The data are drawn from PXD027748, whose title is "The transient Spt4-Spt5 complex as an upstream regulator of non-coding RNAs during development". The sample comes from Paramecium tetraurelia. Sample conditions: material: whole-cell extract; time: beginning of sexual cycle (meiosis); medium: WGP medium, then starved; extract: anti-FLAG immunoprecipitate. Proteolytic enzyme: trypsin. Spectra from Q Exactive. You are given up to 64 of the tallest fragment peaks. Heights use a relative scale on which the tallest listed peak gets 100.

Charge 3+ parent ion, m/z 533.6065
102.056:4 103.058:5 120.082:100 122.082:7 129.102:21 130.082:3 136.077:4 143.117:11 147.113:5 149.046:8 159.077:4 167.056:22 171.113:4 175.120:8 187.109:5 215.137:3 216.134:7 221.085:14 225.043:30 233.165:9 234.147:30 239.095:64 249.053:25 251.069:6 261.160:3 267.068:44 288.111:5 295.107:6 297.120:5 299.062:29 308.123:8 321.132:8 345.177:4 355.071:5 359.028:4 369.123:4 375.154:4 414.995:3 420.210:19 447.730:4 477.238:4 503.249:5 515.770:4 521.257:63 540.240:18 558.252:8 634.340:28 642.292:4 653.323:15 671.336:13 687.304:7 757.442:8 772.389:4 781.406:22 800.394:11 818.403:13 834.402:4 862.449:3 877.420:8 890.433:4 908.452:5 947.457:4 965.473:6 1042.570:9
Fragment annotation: y1 +K 147.113; y2 +S 234.147; y4 +GE 420.210; y5 +T 521.257; y6 +I 634.340; y7 +F 781.406; b5 558.252; b6 +I 671.336; b7 +F 818.403; b8 +F 965.473; y1-H2O 129.102; y2-H2O 216.134; y3-H2O 345.177; y5-H2O 503.249; b3-H2O 297.120; b5-H2O 540.240; b6-H2O 653.323; b7-H2O 800.394; b8-H2O 947.457; a1 102.056; a2 159.077; internal IF-CO 233.165; internal IF 261.160; internal TGES 375.154; F immonium 120.082
Top hit: EGQKDIFFITGESK (prob. 0.99)
Modifications: none
Formula: C72H111N17O24
Calculated mass: 1597.7988 Da
Precursor mass error: -0.7 ppm
Matched intensity: 51%
Bond coverage: 8 of 13
Order taken from the database: E1-D5, G11-E12